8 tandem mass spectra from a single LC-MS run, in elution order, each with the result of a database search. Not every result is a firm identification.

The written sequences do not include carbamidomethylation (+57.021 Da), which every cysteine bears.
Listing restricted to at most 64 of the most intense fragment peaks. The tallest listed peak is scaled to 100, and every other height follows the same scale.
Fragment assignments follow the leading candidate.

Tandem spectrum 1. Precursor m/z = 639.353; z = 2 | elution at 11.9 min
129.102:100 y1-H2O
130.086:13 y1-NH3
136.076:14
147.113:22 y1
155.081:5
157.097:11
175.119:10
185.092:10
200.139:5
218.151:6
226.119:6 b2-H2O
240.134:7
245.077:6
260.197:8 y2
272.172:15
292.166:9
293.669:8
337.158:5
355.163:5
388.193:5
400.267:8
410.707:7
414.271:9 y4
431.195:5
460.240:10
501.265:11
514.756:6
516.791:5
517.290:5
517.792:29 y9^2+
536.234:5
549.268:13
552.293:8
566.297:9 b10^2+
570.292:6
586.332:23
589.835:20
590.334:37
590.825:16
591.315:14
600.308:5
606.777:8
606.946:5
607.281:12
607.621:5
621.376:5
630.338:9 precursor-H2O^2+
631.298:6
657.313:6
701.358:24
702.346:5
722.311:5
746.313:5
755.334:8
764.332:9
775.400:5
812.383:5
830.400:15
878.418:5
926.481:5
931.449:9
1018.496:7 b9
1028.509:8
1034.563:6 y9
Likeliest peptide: KDHRPETPGIK, 90%
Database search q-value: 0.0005 | Protein's organism: Mus musculus | Precursor neutral mass: 1276.691 Da

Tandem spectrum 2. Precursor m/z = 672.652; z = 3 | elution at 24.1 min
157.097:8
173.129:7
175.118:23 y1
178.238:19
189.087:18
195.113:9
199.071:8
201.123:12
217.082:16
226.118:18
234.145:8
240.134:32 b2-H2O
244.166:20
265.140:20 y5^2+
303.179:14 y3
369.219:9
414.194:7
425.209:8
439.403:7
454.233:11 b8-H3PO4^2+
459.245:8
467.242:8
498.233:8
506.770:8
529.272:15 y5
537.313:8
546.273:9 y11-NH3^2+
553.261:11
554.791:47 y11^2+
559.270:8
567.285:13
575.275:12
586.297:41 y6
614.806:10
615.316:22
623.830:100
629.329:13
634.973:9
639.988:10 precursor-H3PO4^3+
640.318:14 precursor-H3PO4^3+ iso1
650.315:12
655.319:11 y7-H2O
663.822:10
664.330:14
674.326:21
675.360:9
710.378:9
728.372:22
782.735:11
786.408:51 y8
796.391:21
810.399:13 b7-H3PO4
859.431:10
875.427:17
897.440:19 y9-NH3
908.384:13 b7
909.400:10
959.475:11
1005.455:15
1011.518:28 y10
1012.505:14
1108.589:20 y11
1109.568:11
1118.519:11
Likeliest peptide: KEPS(ph)KEEPPQLSGPEAGR, 90%
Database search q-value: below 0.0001 | Protein's organism: Mus musculus | Precursor neutral mass: 2014.934 Da

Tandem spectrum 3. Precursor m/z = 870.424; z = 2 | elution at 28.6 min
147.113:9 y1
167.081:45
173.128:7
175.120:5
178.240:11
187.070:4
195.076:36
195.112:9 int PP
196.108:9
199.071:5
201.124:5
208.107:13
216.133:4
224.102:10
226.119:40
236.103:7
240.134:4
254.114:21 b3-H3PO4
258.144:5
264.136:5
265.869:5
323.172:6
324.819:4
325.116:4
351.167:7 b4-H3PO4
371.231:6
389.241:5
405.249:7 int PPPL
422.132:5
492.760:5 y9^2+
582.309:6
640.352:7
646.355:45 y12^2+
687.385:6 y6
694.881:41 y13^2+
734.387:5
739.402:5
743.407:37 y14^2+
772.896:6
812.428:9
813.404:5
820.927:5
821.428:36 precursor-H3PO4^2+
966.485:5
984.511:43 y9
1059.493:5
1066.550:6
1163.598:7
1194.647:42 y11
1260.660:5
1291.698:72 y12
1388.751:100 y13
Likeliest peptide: SS(ph)PPPPLPAEERPGTK, 70%; alternatively S(ph)SPPPPLPAEERPGTK, 20%
Protein's organism: Mus musculus | Precursor neutral mass: 1738.833 Da

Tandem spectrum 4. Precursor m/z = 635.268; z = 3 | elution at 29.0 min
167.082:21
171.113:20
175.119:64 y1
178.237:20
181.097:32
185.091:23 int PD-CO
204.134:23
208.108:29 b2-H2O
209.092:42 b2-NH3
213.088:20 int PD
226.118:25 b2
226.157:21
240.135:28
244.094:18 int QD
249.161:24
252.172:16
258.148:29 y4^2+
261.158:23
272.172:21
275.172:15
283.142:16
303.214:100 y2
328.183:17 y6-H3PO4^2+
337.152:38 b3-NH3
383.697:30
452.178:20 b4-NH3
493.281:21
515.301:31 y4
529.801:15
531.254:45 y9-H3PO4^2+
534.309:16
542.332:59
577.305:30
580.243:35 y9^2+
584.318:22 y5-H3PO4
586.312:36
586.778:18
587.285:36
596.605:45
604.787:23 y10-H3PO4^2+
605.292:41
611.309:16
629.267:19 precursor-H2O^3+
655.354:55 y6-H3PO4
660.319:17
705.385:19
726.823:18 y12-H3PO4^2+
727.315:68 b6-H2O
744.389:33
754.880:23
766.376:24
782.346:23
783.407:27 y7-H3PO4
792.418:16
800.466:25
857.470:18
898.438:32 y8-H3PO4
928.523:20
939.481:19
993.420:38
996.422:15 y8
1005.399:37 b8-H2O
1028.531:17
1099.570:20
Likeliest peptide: QPQDEFYDQAS(ph)PDKR, 99%
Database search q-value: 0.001 | Protein's organism: Mus musculus | Precursor neutral mass: 1902.782 Da

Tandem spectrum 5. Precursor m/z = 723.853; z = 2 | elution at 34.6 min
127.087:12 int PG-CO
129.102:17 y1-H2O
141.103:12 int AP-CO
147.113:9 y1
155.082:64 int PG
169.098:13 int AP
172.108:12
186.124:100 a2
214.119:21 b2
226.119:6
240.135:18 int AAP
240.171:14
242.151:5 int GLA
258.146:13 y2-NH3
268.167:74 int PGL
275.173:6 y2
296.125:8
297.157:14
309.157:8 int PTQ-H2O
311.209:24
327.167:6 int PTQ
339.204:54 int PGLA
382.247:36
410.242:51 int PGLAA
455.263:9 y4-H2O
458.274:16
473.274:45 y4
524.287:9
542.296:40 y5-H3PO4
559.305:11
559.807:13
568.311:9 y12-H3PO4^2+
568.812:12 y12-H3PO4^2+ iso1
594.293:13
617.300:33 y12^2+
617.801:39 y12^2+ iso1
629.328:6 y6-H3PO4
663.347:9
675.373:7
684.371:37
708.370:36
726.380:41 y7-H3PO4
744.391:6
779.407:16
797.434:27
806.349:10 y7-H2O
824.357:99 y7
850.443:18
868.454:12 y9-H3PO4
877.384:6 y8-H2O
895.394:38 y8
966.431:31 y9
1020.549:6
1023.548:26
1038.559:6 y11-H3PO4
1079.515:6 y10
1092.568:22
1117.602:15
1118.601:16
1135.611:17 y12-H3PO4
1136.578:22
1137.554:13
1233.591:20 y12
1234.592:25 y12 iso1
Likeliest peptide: NVPGLAAPSS(ph)PTQK, 95%
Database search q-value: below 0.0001 | Protein's organism: Mus musculus | Precursor neutral mass: 1445.691 Da

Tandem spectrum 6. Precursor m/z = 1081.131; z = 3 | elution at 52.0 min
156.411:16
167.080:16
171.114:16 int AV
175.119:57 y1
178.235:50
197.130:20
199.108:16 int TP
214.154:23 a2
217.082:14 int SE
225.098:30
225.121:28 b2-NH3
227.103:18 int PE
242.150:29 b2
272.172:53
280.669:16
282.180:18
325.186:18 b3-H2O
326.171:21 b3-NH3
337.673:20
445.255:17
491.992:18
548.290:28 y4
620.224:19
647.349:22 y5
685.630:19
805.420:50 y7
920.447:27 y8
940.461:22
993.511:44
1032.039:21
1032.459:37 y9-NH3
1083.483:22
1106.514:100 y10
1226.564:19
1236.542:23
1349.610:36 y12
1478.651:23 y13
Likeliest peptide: QLTPPEGS(ph)SKSEQDQAENEGEDSAVLMER, 25%; alternatively QLTPPEGSS(ph)KSEQDQAENEGEDSAVLMER, 25%; alternatively QLTPPEGSSKS(ph)EQDQAENEGEDSAVLMER, 25%; alternatively QLT(ph)PPEGSSKSEQDQAENEGEDSAVLMER, 15%
Protein's organism: Mus musculus | Precursor neutral mass: 3240.371 Da

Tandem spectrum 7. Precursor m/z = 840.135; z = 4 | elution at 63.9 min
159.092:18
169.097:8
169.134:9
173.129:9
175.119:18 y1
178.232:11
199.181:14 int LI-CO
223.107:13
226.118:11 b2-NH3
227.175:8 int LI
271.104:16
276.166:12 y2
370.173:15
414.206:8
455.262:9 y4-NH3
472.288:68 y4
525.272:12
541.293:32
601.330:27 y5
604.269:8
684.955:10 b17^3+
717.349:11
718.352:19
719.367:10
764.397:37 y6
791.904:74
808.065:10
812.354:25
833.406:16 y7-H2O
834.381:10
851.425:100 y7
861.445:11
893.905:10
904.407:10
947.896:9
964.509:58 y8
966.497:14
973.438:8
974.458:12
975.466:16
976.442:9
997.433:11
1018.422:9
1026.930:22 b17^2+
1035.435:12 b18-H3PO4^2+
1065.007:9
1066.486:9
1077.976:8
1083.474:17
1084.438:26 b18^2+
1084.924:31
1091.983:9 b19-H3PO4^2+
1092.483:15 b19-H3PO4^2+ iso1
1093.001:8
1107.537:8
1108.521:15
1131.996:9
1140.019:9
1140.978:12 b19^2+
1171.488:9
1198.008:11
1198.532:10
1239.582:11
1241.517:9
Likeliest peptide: NKEQS(ph)EQETSDPERGQEDLILSYEPVTR, 35%; alternatively NKEQSEQETS(ph)DPERGQEDLILSYEPVTR, 35%; alternatively NKEQSEQET(ph)SDPERGQEDLILSYEPVTR, 15%
Protein's organism: Mus musculus | Precursor neutral mass: 3356.511 Da

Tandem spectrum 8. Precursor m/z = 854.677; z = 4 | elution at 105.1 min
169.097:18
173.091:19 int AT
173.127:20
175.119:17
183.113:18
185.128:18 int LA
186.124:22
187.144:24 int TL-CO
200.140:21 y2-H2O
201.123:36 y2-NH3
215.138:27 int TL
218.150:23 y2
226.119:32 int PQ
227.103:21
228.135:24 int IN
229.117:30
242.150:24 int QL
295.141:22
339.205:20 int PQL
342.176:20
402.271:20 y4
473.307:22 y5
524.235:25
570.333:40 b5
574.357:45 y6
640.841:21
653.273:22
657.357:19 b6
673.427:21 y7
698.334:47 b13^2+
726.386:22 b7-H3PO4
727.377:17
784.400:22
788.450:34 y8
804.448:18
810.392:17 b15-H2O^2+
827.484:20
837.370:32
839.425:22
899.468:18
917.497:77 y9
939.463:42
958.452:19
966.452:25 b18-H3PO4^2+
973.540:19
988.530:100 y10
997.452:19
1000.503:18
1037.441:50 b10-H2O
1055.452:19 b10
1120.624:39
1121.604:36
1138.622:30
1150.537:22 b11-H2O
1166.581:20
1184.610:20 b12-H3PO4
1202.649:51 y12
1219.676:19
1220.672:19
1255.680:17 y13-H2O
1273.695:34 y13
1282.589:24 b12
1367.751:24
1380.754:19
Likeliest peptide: RLSNVSS(ph)SGSINLLES(ph)PQLATLAEDVTAALAK, 45%; alternatively RLSNVSSS(ph)GSINLLES(ph)PQLATLAEDVTAALAK, 35%; alternatively RLSNVS(ph)SSGSINLLES(ph)PQLATLAEDVTAALAK, 15%
Protein's organism: Mus musculus | Precursor neutral mass: 3414.679 Da

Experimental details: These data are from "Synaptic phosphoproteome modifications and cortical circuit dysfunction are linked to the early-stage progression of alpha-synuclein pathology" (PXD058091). Sample source (organism): Mus musculus. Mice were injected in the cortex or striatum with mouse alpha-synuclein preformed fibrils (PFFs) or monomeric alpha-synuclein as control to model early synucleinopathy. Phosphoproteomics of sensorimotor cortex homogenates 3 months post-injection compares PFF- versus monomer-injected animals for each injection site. Conditions of this sample: strain: C57; material: sensorimotor cortex homogenate; treatment: monomeric alpha-synuclein (control); time: 3 months post-injection; extract: phosphopeptide enrichment (PolyMAC). Protease for the digest: trypsin. Instrument: Orbitrap Fusion Lumos; fragmentation: HCD.